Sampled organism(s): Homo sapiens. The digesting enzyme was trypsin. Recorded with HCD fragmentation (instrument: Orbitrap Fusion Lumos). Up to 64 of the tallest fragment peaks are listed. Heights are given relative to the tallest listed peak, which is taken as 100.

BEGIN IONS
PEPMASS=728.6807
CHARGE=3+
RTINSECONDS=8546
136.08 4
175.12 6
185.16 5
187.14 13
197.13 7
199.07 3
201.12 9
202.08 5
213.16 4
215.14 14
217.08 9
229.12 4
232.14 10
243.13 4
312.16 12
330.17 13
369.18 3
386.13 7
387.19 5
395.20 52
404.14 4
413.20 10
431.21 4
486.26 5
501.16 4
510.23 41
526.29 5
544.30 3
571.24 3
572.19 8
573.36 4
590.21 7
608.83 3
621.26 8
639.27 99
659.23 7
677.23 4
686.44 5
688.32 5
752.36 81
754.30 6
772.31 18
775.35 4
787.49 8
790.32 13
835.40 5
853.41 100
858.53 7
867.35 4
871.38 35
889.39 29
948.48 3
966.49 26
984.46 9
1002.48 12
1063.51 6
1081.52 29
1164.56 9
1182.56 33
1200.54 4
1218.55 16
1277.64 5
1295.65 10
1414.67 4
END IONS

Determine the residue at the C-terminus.
Residue: arginine (R).

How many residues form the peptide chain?
21 residues in total.

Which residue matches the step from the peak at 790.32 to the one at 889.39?
Gap of 99.07 observed, consistent with residue mass 99.07 for valine (V).

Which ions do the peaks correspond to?
m/z 175.12: y1
m/z 232.14: y2
m/z 395.20: y3
m/z 510.23: y4
m/z 639.27: y5
m/z 752.36: y6
m/z 853.41: y7
m/z 966.49: y8
m/z 1081.52: y9
m/z 1182.56: y10
m/z 1295.65: y11
m/z 202.08: b3
m/z 404.14: b5
m/z 590.21: b7
m/z 677.23: b8
m/z 790.32: b9
m/z 889.39: b10
m/z 1002.48: b11
m/z 1218.55: b13
m/z 621.26: y5-H2O
m/z 835.40: y7-H2O
m/z 948.48: y8-H2O
m/z 1063.51: y9-H2O
m/z 1164.56: y10-H2O
m/z 1277.64: y11-H2O
m/z 386.13: b5-H2O
m/z 501.16: b6-H2O
m/z 572.19: b7-H2O
m/z 659.23: b8-H2O
m/z 772.31: b9-H2O
m/z 871.38: b10-H2O
m/z 984.46: b11-H2O
m/z 1200.54: b13-H2O
m/z 1414.67: b15-H2O
m/z 185.16: int LV-CO
m/z 187.14: int IT-CO
m/z 197.13: int IT-H2O
m/z 199.07: int TD-H2O
m/z 201.12: int SL
m/z 213.16: int LV
m/z 215.14: int IT
m/z 217.08: int TD
m/z 229.12: int DL
m/z 243.13: int LE
m/z 312.16: int ITD-H2O
m/z 330.17: int ITD
m/z 387.19: int DASL
m/z 431.21: int TDLT
m/z 136.08: imm. Y

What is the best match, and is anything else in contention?
GGSDSDASLVITDLTLEDYGR, 99%

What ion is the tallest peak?
For m/z 853.41, the assignment is y7: the last 7 residues (TLEDYGR), charge 1+.

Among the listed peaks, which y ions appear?
y1, y2, y3, y4, y5, y6, y7, y8, y9, y10 and y11.

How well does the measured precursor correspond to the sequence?
Expected m/z 728.6816; deviation -1.2 ppm.